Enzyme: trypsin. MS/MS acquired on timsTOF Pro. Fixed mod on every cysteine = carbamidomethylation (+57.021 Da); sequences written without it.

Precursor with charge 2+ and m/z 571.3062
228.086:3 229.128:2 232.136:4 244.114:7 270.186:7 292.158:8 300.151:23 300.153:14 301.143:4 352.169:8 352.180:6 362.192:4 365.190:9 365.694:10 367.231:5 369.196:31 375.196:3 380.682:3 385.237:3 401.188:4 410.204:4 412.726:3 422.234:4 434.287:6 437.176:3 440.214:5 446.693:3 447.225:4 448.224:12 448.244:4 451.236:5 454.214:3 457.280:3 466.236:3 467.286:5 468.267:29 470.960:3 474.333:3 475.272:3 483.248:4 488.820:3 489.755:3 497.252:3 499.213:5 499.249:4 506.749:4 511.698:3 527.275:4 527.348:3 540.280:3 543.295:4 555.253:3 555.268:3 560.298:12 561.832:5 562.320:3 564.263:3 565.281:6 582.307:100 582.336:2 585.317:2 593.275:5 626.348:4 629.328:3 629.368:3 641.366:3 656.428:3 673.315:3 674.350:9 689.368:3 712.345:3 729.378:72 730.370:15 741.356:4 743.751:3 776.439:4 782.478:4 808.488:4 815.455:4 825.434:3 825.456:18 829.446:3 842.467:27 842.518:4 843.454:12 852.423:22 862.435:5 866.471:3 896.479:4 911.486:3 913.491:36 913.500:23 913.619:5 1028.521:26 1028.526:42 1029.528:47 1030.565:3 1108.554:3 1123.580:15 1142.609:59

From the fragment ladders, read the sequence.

The precursor is at m/z 571.3062, its charge is 2+, and its neutral mass is 1140.598 Da.

The y ions, taken from the C-terminus, build up from water plus a proton (19.018):
y2 232.136: +213.118 = maybe G + R, or N + V; order not shown
y3 369.196: +137.060 = H
y4 468.267: +99.071 = V
y5 582.307: +114.040 = N
y6 729.378: +147.071 = F
y7 842.467: +113.089 = L/I
y8 913.500: +71.033 = A
y9 1028.526: +115.026 = D
Last y ion to whole peptide (MH+): 113.08 = L/I

b series, read from the N-terminus, starting from a proton (1.007):
b? 300.153: +299.146 = maybe L/I + W; order not shown
b? 560.298: +260.145 = maybe F + L/I; order not shown
b? 674.350: +114.052 = N

Sequence with mass gaps: LDALFNVH{213.118}. Leu and Ile weigh the same, so both are written L.

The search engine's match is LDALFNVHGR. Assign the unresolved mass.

213.118 = GR (calculated 213.123)
Total: 1140.604 Da calculated, 1140.598 Da from the precursor.

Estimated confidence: confident, 99%
Explained peaks: y(2) = 232.136; b(3) = 300.153; y(3)-NH3 = 352.169; y(6)²⁺ = 365.190; y(3) = 369.196; b(8)-NH3²⁺ = 447.225; y(4)-NH3 = 451.236; y(4) = 468.267; b(5) = 560.298; y(5)-NH3 = 565.281; y(5) = 582.307; b(6) = 674.350; y(6)-NH3 = 712.345; y(6) = 729.378; y(7)-NH3 = 825.434; y(7) = 842.467; y(8)-NH3 = 896.479; y(8) = 913.500; y(9) = 1028.526; y(9) 13C = 1029.528